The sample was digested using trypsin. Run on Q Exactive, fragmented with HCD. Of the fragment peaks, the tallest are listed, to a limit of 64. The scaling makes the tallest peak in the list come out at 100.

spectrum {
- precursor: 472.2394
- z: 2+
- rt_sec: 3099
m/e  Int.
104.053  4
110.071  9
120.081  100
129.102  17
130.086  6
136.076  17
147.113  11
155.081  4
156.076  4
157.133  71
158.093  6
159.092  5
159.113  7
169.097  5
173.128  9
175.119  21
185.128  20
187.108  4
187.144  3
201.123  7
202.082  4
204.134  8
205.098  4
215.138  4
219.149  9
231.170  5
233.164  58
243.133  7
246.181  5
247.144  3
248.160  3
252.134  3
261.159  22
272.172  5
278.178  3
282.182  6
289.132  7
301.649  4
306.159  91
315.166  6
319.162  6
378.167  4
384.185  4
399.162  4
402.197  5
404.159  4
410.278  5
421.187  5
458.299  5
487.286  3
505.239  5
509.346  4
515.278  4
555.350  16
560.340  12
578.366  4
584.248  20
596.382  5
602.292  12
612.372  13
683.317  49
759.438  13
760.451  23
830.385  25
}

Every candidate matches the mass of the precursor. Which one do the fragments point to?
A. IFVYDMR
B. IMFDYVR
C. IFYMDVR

Option A: IFVYDMR. Totals of matched b and y ions: 7 for A, 2 for B and 4 for C.

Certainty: firm
Annotated peaks:
- 104.05: M immonium
- 120.08: F immonium
- 136.08: Y immonium
- 158.09: y1-NH3
- 175.12: y1
- 219.15: int. FV-CO
- 233.16: a2
- 247.14: int. FV
- 261.16: b2
- 289.13: y2-NH3
- 306.16: y2
- 378.17: int. VYD
- 404.16: y3-NH3
- 421.19: y3
- 584.25: y4
- 683.32: y5
- 830.39: y6